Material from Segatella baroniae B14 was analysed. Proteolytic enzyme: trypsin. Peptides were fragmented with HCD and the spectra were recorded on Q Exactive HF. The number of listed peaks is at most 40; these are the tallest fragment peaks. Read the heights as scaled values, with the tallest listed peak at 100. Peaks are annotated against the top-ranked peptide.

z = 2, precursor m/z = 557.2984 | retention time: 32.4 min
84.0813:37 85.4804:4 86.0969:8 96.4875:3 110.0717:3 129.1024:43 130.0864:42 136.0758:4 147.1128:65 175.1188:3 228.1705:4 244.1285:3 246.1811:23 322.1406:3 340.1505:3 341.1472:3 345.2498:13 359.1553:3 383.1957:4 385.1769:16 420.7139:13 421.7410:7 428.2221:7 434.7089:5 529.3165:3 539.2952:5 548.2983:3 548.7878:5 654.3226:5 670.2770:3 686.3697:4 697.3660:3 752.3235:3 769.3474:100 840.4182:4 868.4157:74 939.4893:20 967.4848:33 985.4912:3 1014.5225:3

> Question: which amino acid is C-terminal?
Lysine, symbol K.

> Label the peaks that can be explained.
147.1128 -> y1; 246.1811 -> y2; 345.2498 -> y3; 686.3697 -> y6; 421.7410 -> y7++; 1014.5225 -> y9; 428.2221 -> b4; 654.3226 -> b6; 769.3474 -> b7; 385.1769 -> b7++; 868.4157 -> b8; 434.7089 -> b8++; 967.4848 -> b9; 130.0864 -> y1-NH3; 228.1705 -> y2-H2O; 939.4893 -> y8-H2O; 752.3235 -> b7-NH3; 129.1024 -> a2; 244.1285 -> a3; 840.4182 -> a8; 548.2983 -> parent-H2O++; 548.7878 -> parent-NH3++; 84.0813 -> Imm-K-NH3

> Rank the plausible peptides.
VGDRPEDVVK (very strong)